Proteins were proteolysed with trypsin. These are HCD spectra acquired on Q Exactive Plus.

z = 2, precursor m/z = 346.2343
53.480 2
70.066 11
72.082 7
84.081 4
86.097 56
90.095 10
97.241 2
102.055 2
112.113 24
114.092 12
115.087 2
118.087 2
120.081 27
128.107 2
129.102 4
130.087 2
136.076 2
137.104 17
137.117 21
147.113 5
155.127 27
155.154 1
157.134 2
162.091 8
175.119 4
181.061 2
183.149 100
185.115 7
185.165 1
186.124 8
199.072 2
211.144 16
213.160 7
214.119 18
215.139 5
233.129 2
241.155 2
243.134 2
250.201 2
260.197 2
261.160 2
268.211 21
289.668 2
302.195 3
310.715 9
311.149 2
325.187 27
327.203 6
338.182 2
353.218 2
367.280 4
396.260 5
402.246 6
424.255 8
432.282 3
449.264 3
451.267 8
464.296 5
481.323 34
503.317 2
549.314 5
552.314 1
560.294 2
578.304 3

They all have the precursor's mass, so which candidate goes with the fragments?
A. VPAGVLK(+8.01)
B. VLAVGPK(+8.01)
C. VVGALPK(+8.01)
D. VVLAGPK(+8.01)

A. The b and y ion matches total 5 for A, 2 for B, 2 for C and 1 for D.

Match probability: 85%
Marked peaks:
ion	m/z
immonium P	70.066
immonium V	72.082
immonium L/I	86.097
y1-H2O	137.117
y1	155.127
y2-H2O	250.201
y2	268.211
b4	325.187
y3	367.280
a5	396.260
b5	424.255